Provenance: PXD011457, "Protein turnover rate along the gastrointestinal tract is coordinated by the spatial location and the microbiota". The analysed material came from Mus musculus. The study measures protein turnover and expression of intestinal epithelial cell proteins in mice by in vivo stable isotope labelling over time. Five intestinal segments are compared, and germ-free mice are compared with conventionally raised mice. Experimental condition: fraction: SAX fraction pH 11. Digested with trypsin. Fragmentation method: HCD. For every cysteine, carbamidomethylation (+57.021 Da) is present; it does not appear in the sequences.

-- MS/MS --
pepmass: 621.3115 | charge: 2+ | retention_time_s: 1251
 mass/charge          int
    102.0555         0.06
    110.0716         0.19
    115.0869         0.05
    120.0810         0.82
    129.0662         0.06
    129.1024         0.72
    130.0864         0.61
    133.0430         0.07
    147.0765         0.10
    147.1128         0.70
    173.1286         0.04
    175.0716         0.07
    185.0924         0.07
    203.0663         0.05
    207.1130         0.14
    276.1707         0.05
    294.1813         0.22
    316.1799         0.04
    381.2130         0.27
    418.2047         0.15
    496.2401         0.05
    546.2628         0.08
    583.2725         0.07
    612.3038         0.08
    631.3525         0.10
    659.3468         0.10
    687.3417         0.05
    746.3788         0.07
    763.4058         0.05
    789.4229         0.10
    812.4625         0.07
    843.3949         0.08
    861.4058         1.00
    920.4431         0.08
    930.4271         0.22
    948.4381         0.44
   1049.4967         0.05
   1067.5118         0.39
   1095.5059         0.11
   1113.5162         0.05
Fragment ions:
120.0810	F immonium
129.1024	y1-H2O+
130.0864	y1-NH3+
147.0765	a2+
147.1128	y1+
175.0716	b2+
203.0663	SD internal
276.1707	y2-H2O+
294.1813	y2+
381.2130	y3+
418.2047	b4+
496.2401	y4+
546.2628	b5+
583.2725	y5+
612.3038	prec-H2O++
631.3525	a6+
659.3468	b6+
746.3788	b7+
843.3949	b8-H2O+
861.4058	b8+
920.4431	a9+
930.4271	b9-H2O+
948.4381	b9+
1067.5118	a10+
1095.5059	b10+
Rank 1: SSSRQLSDSFK
P(correct): 0.99
Lower-ranked matches: nothing close
PTMs: none | Chemical formula: C51H84N16O20 | Theoretical neutral mass: 1240.6048 Da | Precursor error: +3.0 ppm | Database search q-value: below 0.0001 | Source protein: FACT complex subunit SSRP1 (Ssrp1, Q08943) | Residues: 651-661 | Measured neutral mass: 1240.608 Da | Order not fixed by the main ion series: S3-R4